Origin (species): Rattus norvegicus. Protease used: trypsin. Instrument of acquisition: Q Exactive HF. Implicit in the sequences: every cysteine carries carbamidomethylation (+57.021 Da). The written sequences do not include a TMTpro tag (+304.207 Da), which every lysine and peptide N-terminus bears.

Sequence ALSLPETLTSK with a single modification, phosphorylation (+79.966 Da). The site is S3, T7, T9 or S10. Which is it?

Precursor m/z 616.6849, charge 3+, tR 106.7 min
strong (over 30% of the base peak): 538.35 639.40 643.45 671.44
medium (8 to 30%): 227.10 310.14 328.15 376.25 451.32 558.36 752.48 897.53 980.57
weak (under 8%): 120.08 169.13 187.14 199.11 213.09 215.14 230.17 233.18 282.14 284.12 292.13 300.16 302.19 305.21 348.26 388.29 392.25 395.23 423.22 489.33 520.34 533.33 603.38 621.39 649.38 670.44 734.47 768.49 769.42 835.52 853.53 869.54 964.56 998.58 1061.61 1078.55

S3 bears the modification, and the peptide is ALS(+79.97)LPETLTSK. Looking at b4 at 769.42 and y5 at 853.53, the match is with S3, not with T7. y3 at 639.40, y4 at 752.48 and y5 at 853.53: consistent with S3, not with T9. Looking at y2 at 538.35, y3 at 639.40 and y4 at 752.48, the match is with S3, not with S10.

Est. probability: 0.99
Annotation: int(TL-CO) (187.14), int(PE-CO) (199.11), int(TL) (215.14), int(PE) (227.10), intact tag (305.21), int(PET-H2O) (310.14), int(PET) (328.15), a1 (348.26), b1 (376.25), y1 (451.32), b2 (489.33), y2-H2O (520.34), y2 (538.35), b3-H3PO4 (558.36), y3-H2O (621.39), y3 (639.40), b4-H3PO4 (671.44), y4-H2O (734.47), y4 (752.48), b5-H3PO4 (768.49), b4 (769.42), y5-H2O (835.52), y5 (853.53), b6-H3PO4 (897.53), y6-H2O (964.56), b7-H3PO4 (998.58), y7-H2O (1061.61), b7-H2O (1078.55)